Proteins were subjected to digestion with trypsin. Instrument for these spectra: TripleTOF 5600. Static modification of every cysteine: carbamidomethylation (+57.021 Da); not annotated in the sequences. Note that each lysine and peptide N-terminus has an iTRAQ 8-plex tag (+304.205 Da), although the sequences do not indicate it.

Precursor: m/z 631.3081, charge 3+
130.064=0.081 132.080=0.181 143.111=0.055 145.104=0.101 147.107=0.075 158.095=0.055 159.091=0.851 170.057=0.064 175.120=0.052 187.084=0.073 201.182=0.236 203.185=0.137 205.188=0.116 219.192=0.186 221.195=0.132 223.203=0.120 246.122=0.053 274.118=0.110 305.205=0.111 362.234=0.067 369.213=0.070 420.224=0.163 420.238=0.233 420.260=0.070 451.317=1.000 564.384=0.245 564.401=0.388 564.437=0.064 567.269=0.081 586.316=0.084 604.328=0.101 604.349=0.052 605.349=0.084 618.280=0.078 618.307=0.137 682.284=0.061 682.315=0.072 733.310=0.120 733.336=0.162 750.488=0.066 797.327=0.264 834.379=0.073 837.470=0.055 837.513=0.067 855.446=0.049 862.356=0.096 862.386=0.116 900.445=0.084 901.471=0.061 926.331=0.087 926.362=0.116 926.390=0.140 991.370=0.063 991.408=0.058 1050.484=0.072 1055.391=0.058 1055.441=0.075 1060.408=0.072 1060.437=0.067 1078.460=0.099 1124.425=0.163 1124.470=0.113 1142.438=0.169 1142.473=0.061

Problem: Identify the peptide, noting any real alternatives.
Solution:
#1 DM[Oxidation]DDEESWIK: 99%

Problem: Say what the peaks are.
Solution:
- 451.32: y1
- 159.09: Imm-W
- 564.40: y2
- 797.33: b4
- 420.24: b1
- 1142.44: b7
- 1124.43: b7-H2O
- 618.31: b3-CH4SO
- 926.36: b5
- 274.12: SW internal
- 567.27: b2
- 682.32: b3
- 837.51: y4
- 750.49: y3
- 991.41: b6-CH4SO
- 246.12: SW-CO internal

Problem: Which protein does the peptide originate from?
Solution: Spectrin alpha, non-erythrocytic 1 (SPTAN1, A0ABI8AFI9), residues 1777 to 1786.

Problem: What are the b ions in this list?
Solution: b1, b2, b3, b4, b5 and b7.